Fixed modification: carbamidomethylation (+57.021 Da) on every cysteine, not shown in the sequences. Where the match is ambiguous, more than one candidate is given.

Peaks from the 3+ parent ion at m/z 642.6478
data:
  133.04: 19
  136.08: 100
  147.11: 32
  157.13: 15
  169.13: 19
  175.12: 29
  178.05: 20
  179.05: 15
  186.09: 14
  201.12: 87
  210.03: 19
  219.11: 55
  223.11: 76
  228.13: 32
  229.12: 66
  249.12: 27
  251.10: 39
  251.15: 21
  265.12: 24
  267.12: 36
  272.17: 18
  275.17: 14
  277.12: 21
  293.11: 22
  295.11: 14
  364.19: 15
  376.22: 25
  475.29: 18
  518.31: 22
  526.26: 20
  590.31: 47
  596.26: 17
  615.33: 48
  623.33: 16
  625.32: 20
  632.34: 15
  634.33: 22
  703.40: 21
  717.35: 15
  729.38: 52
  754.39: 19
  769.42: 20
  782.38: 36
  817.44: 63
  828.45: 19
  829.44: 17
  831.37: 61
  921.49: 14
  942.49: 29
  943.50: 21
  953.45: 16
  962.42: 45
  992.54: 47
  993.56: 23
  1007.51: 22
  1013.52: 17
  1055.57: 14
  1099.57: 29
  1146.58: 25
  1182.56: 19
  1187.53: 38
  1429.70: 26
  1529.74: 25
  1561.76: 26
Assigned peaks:
147.11,y1 +K
275.17,y2 +Q
376.22,y3 +T
475.29,y4 +V
590.31,y5 +D
703.40,y6 +L
817.44,y7 +N
831.37,b7
962.42,b8 +M
157.13,a2
136.08,imm. Y
Matches:
#1 AIYHTMNMFNLDVTQK (confidence 99%)
Modified residues: none
Intensity explained: 23%
Bond coverage: 9 of 15
Source protein: V-type proton ATPase subunit a (NEMVEDRAFT_v1g234753, A7S1B9)
Observed mass: 1924.922 Da

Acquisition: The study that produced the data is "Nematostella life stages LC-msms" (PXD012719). The sample was obtained from Nematostella vectensis. Proteins were proteolysed with trypsin. Tandem mass spectra were obtained on Q Exactive. Processing: isotope clusters collapsed and converted to charge 1; other peaks left as measured.